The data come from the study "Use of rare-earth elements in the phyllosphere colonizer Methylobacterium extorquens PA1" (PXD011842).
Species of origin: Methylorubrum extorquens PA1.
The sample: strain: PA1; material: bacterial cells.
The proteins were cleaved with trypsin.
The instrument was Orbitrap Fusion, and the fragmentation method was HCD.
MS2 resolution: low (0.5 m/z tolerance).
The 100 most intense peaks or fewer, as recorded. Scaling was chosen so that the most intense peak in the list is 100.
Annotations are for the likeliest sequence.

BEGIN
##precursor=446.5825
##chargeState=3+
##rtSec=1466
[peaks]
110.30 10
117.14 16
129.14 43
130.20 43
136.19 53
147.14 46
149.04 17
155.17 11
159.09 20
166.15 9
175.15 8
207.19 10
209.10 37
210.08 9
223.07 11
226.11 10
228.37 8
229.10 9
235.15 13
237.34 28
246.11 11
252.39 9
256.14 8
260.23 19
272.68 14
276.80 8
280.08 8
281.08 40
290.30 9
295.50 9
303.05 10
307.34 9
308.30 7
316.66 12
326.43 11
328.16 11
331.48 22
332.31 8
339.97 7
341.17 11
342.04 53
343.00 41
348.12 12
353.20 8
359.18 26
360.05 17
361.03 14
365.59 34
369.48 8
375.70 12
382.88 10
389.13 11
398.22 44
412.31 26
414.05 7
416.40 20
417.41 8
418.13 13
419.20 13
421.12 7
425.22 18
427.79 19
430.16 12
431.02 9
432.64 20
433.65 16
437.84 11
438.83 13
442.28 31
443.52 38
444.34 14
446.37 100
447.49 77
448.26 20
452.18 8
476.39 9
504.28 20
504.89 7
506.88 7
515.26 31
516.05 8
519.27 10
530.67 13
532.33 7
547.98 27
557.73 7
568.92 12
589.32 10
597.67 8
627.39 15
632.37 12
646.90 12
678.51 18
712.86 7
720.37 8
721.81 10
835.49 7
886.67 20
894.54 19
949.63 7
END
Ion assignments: 147.14 [y1], 260.23 [y2], 515.26 [y5], 678.51 [y6], 339.97 [y6²⁺], 886.67 [y8], 547.98 [y10²⁺], 597.67 [y11²⁺], 427.79 [y12³⁺], 452.18 [b5], 589.32 [b6], 295.50 [b6²⁺], 412.31 [b8²⁺], 894.54 [b9], 504.28 [b10²⁺], 398.22 [b12³⁺], 129.14 [y1-H2O], 226.11 [b3-H2O], 117.14 [a2], 136.19 [imm Y]
Candidate peptides:
- GSVHAHAYALALK: 99%
Modified residues: none | Elemental formula: C61H96N18O16 | Theoretical neutral mass: 1336.7252 Da | Share of listed intensity explained: 26% | Bond coverage: 11 of 12 | Protein: Manganese catalase (cat, A0A1S1P8D3) | Residues: 186-198 | Residues the ladder does not order: H4-A5